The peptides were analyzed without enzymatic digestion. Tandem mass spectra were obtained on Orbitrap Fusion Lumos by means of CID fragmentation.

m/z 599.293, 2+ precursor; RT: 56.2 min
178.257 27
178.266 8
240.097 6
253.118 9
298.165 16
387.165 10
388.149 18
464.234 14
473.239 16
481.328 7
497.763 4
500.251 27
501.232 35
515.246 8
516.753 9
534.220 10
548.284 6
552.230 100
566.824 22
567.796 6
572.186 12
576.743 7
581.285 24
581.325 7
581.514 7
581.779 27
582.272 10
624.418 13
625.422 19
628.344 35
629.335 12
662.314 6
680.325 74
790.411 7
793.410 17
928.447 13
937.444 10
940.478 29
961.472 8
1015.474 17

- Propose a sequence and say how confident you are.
  * QEFLKPSDSF: 99%

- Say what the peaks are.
  253.12  y2+
552.23  y5+
680.33  y6+
793.41  y7+
940.48  y8+
473.24  b8++
516.75  b9++
534.22  y5-H2O+
662.31  y6-H2O+
240.10  b2-H2O+
387.17  b3-H2O+
388.15  b3-NH3+
500.25  b4-H2O+
501.23  b4-NH3+
628.34  b5-H2O+
629.34  b5-NH3+
928.45  b8-NH3+
464.23  b8-H2O++
1015.47  b9-NH3+

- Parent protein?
  N-alpha-acetyltransferase 38, NatC auxiliary subunit (NAA38, Q9BRA0), residues 82 to 91.

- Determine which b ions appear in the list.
  b8 and b9.

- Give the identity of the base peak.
  Peak m/z 552.230 -> y5+: the last 5 residues (PSDSF), charge 1+.